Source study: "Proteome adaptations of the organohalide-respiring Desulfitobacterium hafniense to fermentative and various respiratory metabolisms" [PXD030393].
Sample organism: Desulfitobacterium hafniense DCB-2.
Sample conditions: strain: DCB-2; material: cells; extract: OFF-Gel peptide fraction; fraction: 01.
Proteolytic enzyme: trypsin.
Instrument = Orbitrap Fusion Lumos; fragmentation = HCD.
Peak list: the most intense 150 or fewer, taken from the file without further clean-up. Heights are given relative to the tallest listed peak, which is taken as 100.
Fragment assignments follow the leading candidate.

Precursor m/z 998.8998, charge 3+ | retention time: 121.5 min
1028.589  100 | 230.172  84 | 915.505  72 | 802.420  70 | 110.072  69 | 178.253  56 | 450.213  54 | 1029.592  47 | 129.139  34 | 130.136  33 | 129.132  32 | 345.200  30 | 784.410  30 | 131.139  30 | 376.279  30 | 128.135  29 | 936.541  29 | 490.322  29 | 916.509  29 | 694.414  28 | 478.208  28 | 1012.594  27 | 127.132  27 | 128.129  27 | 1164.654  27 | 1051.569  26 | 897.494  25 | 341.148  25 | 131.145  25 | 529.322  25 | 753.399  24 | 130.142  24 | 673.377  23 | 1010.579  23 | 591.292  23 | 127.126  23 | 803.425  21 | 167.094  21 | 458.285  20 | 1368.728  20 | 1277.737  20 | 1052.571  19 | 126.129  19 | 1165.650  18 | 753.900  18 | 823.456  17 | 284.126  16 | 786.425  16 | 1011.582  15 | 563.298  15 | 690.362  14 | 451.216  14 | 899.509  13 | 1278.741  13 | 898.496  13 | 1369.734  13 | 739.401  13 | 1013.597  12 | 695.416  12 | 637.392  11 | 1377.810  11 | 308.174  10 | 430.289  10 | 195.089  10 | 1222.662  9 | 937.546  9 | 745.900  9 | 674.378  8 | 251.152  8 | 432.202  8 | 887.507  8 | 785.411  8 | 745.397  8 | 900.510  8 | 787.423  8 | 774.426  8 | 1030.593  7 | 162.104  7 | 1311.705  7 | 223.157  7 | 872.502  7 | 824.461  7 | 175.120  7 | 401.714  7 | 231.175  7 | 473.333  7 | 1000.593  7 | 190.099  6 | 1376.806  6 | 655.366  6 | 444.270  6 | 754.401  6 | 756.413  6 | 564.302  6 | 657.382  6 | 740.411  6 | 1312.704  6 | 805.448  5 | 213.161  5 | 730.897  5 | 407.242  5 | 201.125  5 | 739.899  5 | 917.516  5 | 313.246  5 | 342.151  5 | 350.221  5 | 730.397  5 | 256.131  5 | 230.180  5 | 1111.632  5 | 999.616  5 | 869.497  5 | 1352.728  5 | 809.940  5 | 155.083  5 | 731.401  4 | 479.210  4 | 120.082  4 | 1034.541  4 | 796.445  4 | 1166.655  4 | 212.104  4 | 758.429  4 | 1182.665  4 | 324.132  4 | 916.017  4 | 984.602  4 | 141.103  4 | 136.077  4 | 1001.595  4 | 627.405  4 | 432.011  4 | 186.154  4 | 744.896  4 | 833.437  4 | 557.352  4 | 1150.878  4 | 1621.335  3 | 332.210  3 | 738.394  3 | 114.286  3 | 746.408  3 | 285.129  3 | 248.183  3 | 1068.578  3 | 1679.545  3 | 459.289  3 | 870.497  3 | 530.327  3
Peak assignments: -
Best hit: not identified
Precursor neutral mass: 2993.678 Da